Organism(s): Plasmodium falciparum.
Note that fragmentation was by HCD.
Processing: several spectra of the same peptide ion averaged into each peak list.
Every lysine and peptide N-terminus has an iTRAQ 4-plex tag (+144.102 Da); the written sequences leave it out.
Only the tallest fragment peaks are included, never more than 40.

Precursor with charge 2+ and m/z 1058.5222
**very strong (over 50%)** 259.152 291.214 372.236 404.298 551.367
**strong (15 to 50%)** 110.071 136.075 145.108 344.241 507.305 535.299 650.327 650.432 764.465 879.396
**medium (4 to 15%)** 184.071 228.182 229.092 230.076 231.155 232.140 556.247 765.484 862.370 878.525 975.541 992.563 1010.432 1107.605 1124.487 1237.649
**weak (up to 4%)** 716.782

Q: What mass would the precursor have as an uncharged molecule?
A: 2115.030 Da, calculated as (m/z − 1.00728) × 2.

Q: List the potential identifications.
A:
#1 NIYDNDMNNNNVFLK: 0.99

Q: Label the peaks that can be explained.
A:
m/z 291.214: y1
m/z 404.298: y2
m/z 551.367: y3
m/z 650.432: y4
m/z 878.525: y6
m/z 992.563: y7
m/z 1237.649: y9
m/z 259.152: b1
m/z 372.236: b2
m/z 535.299: b3
m/z 650.327: b4
m/z 879.396: b6
m/z 1010.432: b7
m/z 1124.487: b8
m/z 975.541: y7-NH3
m/z 862.370: b6-NH3
m/z 231.155: a1
m/z 344.241: a2
m/z 507.305: a3
m/z 229.092: NN internal
m/z 230.076: DN internal
m/z 136.075: imm Y
m/z 145.108: whole tag